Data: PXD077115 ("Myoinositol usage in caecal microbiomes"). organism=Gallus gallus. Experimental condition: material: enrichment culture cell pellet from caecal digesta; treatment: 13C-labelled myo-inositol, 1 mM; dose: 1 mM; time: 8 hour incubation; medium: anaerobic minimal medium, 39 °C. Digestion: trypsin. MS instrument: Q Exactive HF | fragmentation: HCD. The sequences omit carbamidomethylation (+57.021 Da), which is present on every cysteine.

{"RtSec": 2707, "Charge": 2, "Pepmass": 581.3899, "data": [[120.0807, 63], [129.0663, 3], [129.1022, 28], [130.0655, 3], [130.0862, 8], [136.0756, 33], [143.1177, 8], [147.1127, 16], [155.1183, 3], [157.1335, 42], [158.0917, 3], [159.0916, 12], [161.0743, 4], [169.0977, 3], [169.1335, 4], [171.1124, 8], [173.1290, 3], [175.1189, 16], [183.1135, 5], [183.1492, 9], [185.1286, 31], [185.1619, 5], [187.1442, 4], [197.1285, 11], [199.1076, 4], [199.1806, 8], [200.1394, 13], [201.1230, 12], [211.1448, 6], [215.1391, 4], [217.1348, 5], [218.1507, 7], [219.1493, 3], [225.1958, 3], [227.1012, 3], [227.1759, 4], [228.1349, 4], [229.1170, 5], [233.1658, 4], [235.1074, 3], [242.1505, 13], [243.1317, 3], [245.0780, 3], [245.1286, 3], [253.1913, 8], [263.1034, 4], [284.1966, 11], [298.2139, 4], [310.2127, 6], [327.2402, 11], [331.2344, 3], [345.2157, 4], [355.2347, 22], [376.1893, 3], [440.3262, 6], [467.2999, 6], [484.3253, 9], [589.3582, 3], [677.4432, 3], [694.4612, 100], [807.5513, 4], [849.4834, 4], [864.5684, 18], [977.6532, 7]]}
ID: LALGIPLPVLR, 0.99
Modifications: none; Precursor mass error: +0.6 ppm; Bonds covered: 6 of 10; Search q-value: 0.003; Species: Gallus gallus; Measured neutral mass: 1160.765 Da; Order not fixed by the main ion series: L1-A2, P6-L7, P8-L10
Annotation:
* 157.1335 = a2
* 158.0917 = y1-NH3
* 175.1189 = y1
* 185.1286 = b2
* 242.1505 = int ALG
* 284.1966 = int LGI
* 298.2139 = b3
* 310.2127 = int LPV
* 327.2402 = a4
* 355.2347 = b4
* 467.2999 = y4-NH3
* 484.3253 = y4
* 677.4432 = y6-NH3
* 694.4612 = y6
* 807.5513 = y7
* 864.5684 = y8
* 977.6532 = y9